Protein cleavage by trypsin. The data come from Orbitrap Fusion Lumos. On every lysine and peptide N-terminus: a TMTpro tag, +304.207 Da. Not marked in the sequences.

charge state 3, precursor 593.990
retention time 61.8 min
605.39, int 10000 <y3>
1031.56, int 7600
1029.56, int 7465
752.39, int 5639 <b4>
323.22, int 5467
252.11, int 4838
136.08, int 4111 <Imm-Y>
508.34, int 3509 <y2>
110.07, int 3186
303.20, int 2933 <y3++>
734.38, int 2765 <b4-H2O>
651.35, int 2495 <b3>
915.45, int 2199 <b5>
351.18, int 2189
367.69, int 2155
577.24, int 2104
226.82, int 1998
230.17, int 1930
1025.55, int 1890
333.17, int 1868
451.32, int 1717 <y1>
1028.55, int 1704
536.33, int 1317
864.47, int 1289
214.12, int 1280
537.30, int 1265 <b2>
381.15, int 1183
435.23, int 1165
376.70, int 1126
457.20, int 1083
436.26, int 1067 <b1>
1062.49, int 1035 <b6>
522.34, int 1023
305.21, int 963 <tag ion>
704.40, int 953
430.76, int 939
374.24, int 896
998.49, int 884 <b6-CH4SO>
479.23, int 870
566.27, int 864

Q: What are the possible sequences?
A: MTNTYM[Oxidation]LPGK, 99%

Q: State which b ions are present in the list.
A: b1, b2, b3, b4, b5 and b6.

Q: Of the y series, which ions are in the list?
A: y1, y2 and y3.

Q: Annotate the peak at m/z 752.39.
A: m/z 752.39 corresponds to b4, i.e. the first 4 residues (MTNT), charge 1+.